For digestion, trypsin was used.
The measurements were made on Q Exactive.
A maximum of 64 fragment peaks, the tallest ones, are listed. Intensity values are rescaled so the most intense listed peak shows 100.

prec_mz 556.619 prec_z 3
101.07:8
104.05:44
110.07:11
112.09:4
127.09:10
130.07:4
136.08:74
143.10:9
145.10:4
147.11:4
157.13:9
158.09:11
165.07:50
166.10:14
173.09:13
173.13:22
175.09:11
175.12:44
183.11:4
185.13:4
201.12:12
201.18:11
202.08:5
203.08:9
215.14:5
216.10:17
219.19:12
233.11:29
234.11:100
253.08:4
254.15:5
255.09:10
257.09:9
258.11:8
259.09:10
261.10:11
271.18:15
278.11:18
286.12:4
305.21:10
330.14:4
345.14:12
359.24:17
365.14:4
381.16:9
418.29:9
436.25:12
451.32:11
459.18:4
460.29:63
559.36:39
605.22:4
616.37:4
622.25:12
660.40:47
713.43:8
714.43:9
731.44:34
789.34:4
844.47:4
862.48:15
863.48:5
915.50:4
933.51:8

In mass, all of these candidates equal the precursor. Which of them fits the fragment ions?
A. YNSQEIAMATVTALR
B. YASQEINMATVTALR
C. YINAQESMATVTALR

Answer: A
Ion types: b and y; matched: 11 for A, 7 for B and 7 for C.

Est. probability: 99%
Assignments: 136.08 [imm. Y], 460.29 [y4], 660.40 [y6], 175.12 [y1], 104.05 [imm. M], 559.36 [y5], 731.44 [y7], 173.13 [internal-TV-CO], 278.11 [b2], 216.10 [internal-SQ], 359.24 [y3], 271.18 [y2-NH3], 862.48 [y8], 173.09 [internal-AT], 345.14 [internal-SQE], 201.12 [internal-TV], 622.25 [b5], 158.09 [y1-NH3], 175.09 [internal-AM-CO], 157.13 [internal-IA-CO], 203.08 [internal-AM], 933.51 [y9], 101.07 [imm. Q], 713.43 [y7-H2O], 258.11 [internal-QE], 202.08 [internal-NS], 185.13 [internal-IA], 605.22 [b5-NH3], 844.47 [y8-H2O], 330.14 [internal-NSQ], 915.50 [y9-H2O], 112.09 [imm. R-NH3], 365.14 [b3], 183.11 [internal-TV-H2O], 789.34 [b7-NH3], 459.18 [internal-NSQE], 145.10 [internal-AT-CO]